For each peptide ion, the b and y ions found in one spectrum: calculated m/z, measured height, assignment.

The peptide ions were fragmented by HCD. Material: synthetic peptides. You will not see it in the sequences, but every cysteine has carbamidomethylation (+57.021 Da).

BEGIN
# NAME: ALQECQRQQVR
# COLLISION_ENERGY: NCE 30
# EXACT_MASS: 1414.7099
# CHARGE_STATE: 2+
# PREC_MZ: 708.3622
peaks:
175.1190 [999] <y1+> | 185.1284 [216] <b2+> | 274.1874 [157] <y2+> | 313.1870 [253] <b3+> | 402.2459 [180] <y3+> | 407.7357 [41] <y6++> | 442.2296 [111] <b4+> | 487.7511 [785] <y7++>
530.3045 [247] <y4+> | 552.2723 [55] <y8++> | 571.7722 [126] <b9++> | 616.3016 [191] <y9++> | 621.3064 [36] <b10++> | 886.4200 [197] <b7+> | 1014.4785 [108] <b8+> | 1142.5371 [154] <b9+>
1241.6056 [486] <b10+>
END

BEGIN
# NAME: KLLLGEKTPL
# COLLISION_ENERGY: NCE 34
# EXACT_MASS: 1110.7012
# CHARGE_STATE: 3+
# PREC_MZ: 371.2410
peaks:
132.1019 [200] <y1+> | 229.1547 [674] <y2+> | 242.1863 [151] <b2+> | 330.2024 [141] <y3+> | 355.2704 [999] <b3+> | 391.7604 [9] <b7++> | 442.2842 [154] <b8++> | 458.2973 [95] <y4+>
468.3544 [115] <b4+> | 490.8106 [17] <b9++> | 525.3759 [39] <b5+> | 587.3399 [22] <y5+> | 644.3614 [47] <y6+> | 654.4185 [64] <b6+> | 782.5134 [53] <b7+>
END

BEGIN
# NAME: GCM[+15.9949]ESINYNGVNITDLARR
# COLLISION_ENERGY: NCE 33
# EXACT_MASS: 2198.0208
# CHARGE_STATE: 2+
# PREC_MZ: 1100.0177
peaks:
175.1190 [479] <y1+> | 218.0594 [50] <b2+> | 365.0948 [34] <b3+> | 515.3412 [999] <y4+> | 557.8200 [693] <y10++> | 581.1694 [41] <b5+> | 630.3682 [46] <y5+> | 694.2535 [32] <b6+>
696.3731 [44] <y12++> | 731.4158 [44] <y6+> | 753.3946 [52] <y13++> | 853.4526 [192] <y15++> | 958.5428 [142] <y8+> | 971.3597 [44] <b8+> | 1114.6327 [574] <y10+>
END

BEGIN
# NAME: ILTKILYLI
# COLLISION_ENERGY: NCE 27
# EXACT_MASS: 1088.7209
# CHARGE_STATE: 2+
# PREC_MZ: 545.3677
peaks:
132.1019 [503] <y1+> | 227.1754 [309] <b2+> | 245.1860 [309] <y2+> | 328.2231 [18] <b3+> | 408.2493 [48] <y3+> | 423.2784 [64] <b7++> | 456.3181 [95] <b4+> | 479.8204 [26] <b8++>
521.3334 [11] <y4+> | 569.4021 [130] <b5+> | 682.4861 [239] <b6+> | 762.5124 [50] <y6+> | 845.5495 [999] <b7+> | 863.5601 [604] <y7+> | 958.6335 [462] <b8+> | 976.6441 [121] <y8+>
END

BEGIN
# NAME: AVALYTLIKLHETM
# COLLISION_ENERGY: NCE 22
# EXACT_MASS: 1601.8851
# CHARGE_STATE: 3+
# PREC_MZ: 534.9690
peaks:
150.0583 [11] <y1+> | 171.1128 [185] <b2+> | 242.1499 [41] <b3+> | 251.1060 [9] <y2+> | 355.2340 [8] <b4+> | 380.1486 [4] <y3+> | 492.7810 [4] <y8++> | 517.2075 [5] <y4+>
543.3048 [15] <y9++> | 624.8365 [99] <y10++> | 630.2916 [8] <y5+> | 681.3785 [116] <y11++> | 716.8970 [999] <y12++> | 758.3865 [17] <y6+> | 766.4313 [37] <y13++> | 871.4706 [17] <y7+>
984.5547 [9] <y8+> | 1085.6023 [10] <y9+> | 1248.6656 [4] <y10+>
END

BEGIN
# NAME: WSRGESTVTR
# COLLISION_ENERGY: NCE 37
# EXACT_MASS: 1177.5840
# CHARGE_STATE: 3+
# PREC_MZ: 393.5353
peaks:
175.1190 [694] <y1+> | 188.1212 [7] <y3++> | 276.1666 [523] <y2+> | 375.2350 [457] <y3+> | 453.2436 [68] <y8++> | 476.2827 [238] <y4+> | 487.2412 [19] <b4+> | 496.7596 [999] <y9++>
502.7434 [5] <b9++> | 563.3148 [290] <y5+> | 616.2838 [55] <b5+> | 692.3574 [61] <y6+> | 703.3158 [16] <b6+> | 749.3788 [344] <y7+> | 804.3635 [9] <b7+>
END

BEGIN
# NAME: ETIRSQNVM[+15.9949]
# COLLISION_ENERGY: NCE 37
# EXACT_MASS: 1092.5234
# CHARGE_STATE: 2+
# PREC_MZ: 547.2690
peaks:
166.0532 [999] <y1+> | 231.0975 [35] <b2+> | 265.1216 [108] <y2+> | 415.2118 [7] <b7++> | 464.7460 [10] <b8++> | 500.2827 [79] <b4+> | 587.3148 [48] <b5+> | 715.3734 [170] <b6+>
750.3563 [29] <y6+> | 829.4163 [707] <b7+> | 863.4404 [30] <y7+> | 928.4847 [146] <b8+>
END

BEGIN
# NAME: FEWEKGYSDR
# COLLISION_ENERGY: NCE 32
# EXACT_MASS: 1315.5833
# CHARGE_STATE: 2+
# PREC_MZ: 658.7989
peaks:
175.1190 [337] <y1+> | 277.1183 [403] <b2+> | 290.1459 [21] <y2+> | 360.6712 [20] <b5++> | 363.1825 [124] <y6++> | 377.1779 [99] <y3+> | 427.7038 [32] <y7++> | 463.1976 [135] <b3+>
520.7434 [616] <y8++> | 540.2413 [118] <y4+> | 585.2647 [198] <y9++> | 592.2402 [86] <b4+> | 597.2627 [999] <y5+> | 720.3351 [7] <b5+> | 725.3577 [674] <y6+> | 777.3566 [20] <b6+>
854.4003 [487] <y7+> | 940.4199 [10] <b7+> | 1040.4796 [416] <y8+> | 1142.4789 [21] <b9+> | 1169.5222 [35] <y9+>
END

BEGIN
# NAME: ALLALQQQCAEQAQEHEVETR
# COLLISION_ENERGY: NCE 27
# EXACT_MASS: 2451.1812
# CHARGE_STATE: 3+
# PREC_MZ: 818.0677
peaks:
175.1190 [58] <y1+> | 185.1284 [808] <b2+> | 276.1666 [260] <y2+> | 298.2125 [983] <b3+> | 369.2496 [999] <b4+> | 385.6932 [32] <y6++> | 405.2092 [145] <y3+> | 450.2145 [17] <y7++>
482.3337 [268] <b5+> | 504.2776 [127] <y4+> | 514.2438 [36] <y8++> | 549.7623 [73] <y9++> | 610.3923 [101] <b6+> | 613.7916 [79] <y10++> | 633.3203 [91] <y5+> | 678.3129 [90] <y11++>
713.8315 [143] <y12++> | 738.4509 [65] <b7+> | 770.3792 [132] <y6+> | 793.8468 [345] <y13++> | 857.8761 [336] <y14++> | 866.5094 [22] <b8+> | 899.4218 [81] <y7+> | 921.9054 [485] <y15++>
985.9347 [486] <y16++> | 1027.4803 [76] <y8+> | 1042.4767 [480] <y17++> | 1077.9952 [392] <y18++> | 1098.5175 [90] <y9+> | 1134.5374 [143] <y19++> | 1226.5760 [64] <y10+> | 1355.6187 [45] <y11+>
1426.6558 [30] <y12+> | 1586.6864 [36] <y13+> | 1714.7450 [10] <y14+>
END

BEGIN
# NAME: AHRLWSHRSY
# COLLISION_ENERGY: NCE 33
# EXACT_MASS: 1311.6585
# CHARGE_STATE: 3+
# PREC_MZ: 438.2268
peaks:
182.0812 [378] <y1+> | 183.1059 [108] <b3++> | 209.1033 [323] <b2+> | 239.6479 [66] <b4++> | 269.1132 [84] <y2+> | 281.6403 [136] <y4++> | 325.1562 [90] <y5++> | 332.6875 [89] <b5++>
365.2044 [484] <b3+> | 425.2143 [262] <y3+> | 478.2885 [177] <b4+> | 552.7885 [775] <y8++> | 562.2732 [666] <y4+> | 621.3180 [996] <y9++> | 649.3052 [999] <y5+> | 835.3846 [250] <y6+>
948.4686 [128] <y7+>
END